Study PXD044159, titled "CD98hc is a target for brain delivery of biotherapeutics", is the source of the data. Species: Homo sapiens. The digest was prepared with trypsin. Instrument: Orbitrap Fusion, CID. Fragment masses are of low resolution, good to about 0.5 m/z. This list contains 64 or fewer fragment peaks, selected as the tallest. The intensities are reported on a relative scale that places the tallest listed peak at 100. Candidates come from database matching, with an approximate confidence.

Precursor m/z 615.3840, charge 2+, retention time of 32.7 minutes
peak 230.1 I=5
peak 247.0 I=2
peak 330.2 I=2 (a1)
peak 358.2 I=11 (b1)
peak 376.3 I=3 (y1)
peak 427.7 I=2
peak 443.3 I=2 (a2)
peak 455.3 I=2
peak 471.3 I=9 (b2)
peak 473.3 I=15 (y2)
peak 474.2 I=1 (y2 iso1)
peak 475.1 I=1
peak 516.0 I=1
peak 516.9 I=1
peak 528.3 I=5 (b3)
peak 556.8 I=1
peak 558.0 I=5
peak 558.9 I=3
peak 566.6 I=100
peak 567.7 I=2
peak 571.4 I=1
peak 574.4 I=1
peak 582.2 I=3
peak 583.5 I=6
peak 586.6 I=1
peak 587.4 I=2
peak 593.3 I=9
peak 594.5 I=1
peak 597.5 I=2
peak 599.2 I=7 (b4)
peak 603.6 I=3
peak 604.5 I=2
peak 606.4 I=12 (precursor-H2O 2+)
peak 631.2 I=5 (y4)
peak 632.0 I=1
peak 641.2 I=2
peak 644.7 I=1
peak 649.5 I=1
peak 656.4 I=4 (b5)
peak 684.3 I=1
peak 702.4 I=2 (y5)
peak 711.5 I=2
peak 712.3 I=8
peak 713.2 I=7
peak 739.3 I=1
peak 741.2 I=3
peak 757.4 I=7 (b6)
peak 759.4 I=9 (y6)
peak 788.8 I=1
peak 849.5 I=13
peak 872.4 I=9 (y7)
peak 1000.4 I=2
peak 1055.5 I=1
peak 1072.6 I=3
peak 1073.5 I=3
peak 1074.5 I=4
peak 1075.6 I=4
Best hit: (+229.16)-QLGAGTPK(+229.16) [0.99]
Elemental formula: C49[13C]8H98N12[15N]2O15; Monoisotopic mass: 1228.7545 Da; Error: -0.9 ppm; Intensity explained: 33%; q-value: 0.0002; Source protein: SEC14-like protein 2 (SEC14L2, O76054); Location: 396-403; Observed mass: 1228.753 Da